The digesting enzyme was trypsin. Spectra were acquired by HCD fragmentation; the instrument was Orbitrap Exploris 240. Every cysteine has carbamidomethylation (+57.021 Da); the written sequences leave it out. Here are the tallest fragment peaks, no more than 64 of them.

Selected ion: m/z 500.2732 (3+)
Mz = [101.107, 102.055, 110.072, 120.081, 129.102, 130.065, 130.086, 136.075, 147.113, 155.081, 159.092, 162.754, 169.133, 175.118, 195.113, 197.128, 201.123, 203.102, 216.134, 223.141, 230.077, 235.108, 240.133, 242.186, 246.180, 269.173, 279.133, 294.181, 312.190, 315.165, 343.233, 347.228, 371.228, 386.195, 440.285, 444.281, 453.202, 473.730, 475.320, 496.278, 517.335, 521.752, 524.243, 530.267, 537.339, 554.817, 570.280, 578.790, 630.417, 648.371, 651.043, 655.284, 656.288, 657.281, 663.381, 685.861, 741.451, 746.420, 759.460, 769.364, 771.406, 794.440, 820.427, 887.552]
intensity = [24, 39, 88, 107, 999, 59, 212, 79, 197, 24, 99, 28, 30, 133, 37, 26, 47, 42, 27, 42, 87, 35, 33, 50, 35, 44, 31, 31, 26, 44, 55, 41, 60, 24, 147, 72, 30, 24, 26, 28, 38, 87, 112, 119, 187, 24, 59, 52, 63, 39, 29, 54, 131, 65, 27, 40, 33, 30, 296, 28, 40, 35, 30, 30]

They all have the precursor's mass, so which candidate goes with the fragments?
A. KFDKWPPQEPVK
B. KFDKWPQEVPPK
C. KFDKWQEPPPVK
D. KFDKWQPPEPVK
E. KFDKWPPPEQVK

Which one? C, KFDKWQEPPPVK. Matching the b and y ions to the spectrum gives 7 for A, 6 for B, 11 for C, 7 for D and 5 for E.

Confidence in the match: confident
Interpreted peaks: {"101.107": "a1", "102.055": "imm E", "120.081": "imm F", "129.102": "y1-18", "130.086": "y1-17", "147.113": "y1", "159.092": "imm W", "246.180": "y2", "269.173": "y5^2+", "294.181": "PPV internal", "343.233": "y3", "440.285": "y4", "521.752": "b8-17^2+", "530.267": "b8^2+", "537.339": "y5", "554.817": "y9^2+", "570.280": "b9-17^2+", "578.790": "b9^2+", "648.371": "y6-18", "685.861": "y11^2+", "794.440": "y7"}